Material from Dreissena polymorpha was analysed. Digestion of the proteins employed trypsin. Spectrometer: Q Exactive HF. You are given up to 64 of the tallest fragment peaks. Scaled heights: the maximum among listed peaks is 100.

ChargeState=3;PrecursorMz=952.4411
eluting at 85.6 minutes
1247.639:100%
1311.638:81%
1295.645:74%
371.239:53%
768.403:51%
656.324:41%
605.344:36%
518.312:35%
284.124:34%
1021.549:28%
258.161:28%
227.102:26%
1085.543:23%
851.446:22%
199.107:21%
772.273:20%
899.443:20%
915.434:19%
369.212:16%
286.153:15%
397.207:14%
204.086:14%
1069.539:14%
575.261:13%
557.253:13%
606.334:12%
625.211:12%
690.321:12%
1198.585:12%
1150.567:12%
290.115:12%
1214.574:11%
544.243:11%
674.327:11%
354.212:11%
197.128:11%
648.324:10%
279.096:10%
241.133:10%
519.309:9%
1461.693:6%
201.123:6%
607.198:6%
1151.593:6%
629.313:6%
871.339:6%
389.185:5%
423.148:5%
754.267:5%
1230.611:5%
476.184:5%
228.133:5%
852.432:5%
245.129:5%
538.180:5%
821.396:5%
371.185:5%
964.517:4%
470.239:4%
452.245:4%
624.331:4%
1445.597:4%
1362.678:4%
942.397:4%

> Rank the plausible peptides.
WVSMAVFSDGSYDVPEGLM[Oxidation]YSFPVR
How sure: 0.99

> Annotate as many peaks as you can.
y3 +PVR at 371.239, y4 +F at 518.312, y5 +S at 605.344, y6 +Y at 768.403, y7 +M[Oxidation] at 915.434, y9 +GL at 1085.543, y10 +E at 1214.574, y11 +P at 1311.638, y11^2 at 656.324, b2 +WV at 286.153, b5 +SMA at 575.261, b6 +V at 674.327, b7 +F at 821.396, b13 at 1445.597, y3-17 at 354.212, y8-64 at 964.517, y9-64 at 1021.549, y11-64 at 1247.639, b5-18 at 557.253, a2 at 258.161, int VP at 197.128, int PE-28 at 199.107, int PE at 227.102, int FP at 245.129, int YD at 279.096, int PEG at 284.124, int SMA at 290.115, int VSMA at 389.185, int PEGL at 397.207, int DGSY at 423.148, int PEGLM[Oxidation] at 544.243

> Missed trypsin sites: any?
None were missed.

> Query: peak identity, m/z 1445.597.
The peak at m/z 1445.597 is assigned to b13, which represents the first 13 residues (WVSMAVFSDGSYD), charge 1+.

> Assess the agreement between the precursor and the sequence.
The error is +1.1 ppm relative to the theoretical m/z of 952.4400.